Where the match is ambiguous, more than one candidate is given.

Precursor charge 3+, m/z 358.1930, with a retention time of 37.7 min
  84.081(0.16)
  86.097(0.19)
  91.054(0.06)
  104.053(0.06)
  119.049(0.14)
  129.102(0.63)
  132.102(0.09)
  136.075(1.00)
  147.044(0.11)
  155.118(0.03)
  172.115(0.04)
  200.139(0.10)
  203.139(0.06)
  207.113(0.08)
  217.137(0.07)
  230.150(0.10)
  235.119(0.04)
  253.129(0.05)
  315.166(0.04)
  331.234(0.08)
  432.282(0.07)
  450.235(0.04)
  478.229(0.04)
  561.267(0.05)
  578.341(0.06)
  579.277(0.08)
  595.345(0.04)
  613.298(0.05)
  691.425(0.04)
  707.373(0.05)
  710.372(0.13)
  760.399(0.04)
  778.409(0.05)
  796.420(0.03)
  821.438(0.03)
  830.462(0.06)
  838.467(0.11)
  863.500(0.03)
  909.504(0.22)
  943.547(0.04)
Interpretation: YAKDYTKAL (0.99)
Mods: none; Formula: C50H77N11O15; Share of listed intensity explained: 59%; Bonds covered: 8 of 8; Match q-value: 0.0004; Protein: Trafficking protein particle complex subunit 11 (TRAPPC11, Q7Z392); Protein positions: 465-473; Taxon: Homo sapiens; Residues the ladder does not order: none
Peak labels: 84.08 imm(K-NH3) | 86.10 imm(L/I) | 132.10 y1 | 136.08 imm(Y) | 200.14 internal AK | 203.14 y2 | 207.11 a2 | 230.15 internal TK | 315.17 internal AKD | 331.23 y3 | 432.28 y4 | 450.24 a4 | 478.23 b4 | 595.35 y5 | 710.37 y6 | 821.44 y7-NH3 | 838.47 y7 | 909.50 y8

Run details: The study's record names Homo sapiens and Human immunodeficiency virus 1. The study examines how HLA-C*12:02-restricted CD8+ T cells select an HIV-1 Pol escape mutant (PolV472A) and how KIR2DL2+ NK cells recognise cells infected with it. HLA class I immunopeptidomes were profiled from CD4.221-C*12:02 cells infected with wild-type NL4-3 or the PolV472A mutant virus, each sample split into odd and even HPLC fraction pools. There was no protease digestion in this experiment. The peptides were measured on Q Exactive HF.